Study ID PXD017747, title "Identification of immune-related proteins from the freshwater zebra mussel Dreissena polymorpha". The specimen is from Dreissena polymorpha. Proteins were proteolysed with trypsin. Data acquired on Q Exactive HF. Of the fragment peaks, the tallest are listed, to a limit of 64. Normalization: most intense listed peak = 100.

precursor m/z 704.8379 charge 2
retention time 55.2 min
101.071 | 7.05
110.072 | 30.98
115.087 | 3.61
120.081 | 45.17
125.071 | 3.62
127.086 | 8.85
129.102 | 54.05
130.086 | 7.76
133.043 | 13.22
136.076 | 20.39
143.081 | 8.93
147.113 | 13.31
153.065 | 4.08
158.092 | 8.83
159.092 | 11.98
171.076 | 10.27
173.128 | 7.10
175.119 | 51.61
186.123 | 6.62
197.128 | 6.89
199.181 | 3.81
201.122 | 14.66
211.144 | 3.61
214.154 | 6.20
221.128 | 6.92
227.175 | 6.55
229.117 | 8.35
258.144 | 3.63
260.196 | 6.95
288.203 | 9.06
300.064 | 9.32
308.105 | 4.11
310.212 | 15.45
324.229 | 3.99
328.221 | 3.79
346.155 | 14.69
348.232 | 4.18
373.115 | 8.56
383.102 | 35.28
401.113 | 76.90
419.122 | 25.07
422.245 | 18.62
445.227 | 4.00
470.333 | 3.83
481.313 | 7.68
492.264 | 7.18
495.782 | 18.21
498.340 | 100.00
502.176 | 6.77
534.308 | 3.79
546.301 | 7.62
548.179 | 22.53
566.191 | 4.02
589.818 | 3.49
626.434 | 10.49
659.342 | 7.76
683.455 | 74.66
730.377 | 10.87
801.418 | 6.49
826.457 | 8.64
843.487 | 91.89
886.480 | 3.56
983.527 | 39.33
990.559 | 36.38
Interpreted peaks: 120.081 immonium F, 133.043 immonium C(cam), 158.092 y1-NH3+, 175.119 y1+, 186.123 GK internal, 199.181 LL-CO internal, 211.144 PL internal, 227.175 LL internal, 288.203 y2+, 300.064 b3-H2O+, 308.105 FC[+57.0215] internal, 324.229 PLL internal, 346.155 C[+57.0215]GK internal, 401.113 b4-H2O+, 419.122 b4+, 422.245 y7++, 481.313 y4-NH3+, 495.782 y8++, 498.340 y4+, 546.301 y9++, 548.179 b5-H2O+, 566.191 b5+, 589.818 y10++, 626.434 y5+, 683.455 y6+, 826.457 y7-NH3+, 843.487 y7+, 990.559 y8+
Best hit: C[+39.9949]SSTFC[+57.0215]GKPLLR [medium]
Neutral mass: 1407.661 Da